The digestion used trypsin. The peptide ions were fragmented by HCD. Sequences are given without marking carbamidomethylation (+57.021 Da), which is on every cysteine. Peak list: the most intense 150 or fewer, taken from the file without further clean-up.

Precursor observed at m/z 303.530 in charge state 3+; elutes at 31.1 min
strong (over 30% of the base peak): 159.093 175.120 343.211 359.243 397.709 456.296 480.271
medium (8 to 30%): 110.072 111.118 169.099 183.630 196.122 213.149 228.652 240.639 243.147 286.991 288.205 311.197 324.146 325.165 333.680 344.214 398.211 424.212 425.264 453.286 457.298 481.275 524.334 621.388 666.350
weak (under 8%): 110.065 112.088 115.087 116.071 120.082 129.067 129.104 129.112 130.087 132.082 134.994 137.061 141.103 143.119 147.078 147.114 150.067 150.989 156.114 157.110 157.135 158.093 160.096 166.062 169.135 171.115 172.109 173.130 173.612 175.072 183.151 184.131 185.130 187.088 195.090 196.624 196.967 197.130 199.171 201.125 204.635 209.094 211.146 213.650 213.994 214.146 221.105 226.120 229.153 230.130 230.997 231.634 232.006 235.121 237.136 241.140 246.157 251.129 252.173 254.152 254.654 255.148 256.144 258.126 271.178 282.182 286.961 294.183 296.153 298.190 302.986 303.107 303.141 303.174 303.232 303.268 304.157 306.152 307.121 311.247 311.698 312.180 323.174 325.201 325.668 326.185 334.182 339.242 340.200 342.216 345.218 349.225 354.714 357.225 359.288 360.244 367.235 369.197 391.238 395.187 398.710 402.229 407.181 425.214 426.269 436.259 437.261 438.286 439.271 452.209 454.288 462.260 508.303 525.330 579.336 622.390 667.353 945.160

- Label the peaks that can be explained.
  175.120 y1+, 288.205 y2+, 359.243 y3+, 456.296 y4+, 228.652 y4++, 243.147 b2+, 340.200 b3+, 453.286 b4+, 157.110 y1-H2O+, 158.093 y1-NH3+, 271.178 y2-NH3+, 342.216 y3-NH3+, 438.286 y4-H2O+, 439.271 y4-NH3+, 226.120 b2-NH3+, 323.174 b3-NH3+, 436.259 b4-NH3+, 282.182 internal IPA, 339.242 internal KPI, 112.088 imm R-NH3, 229.153 y4++ iso1, 360.244 y3+ iso1, 437.261 b4-NH3+ iso1, 454.288 b4+ iso1, 457.298 y4+ iso1

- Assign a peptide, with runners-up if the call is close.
  NKPIPALR
Reliability: almost certain
Next best: none found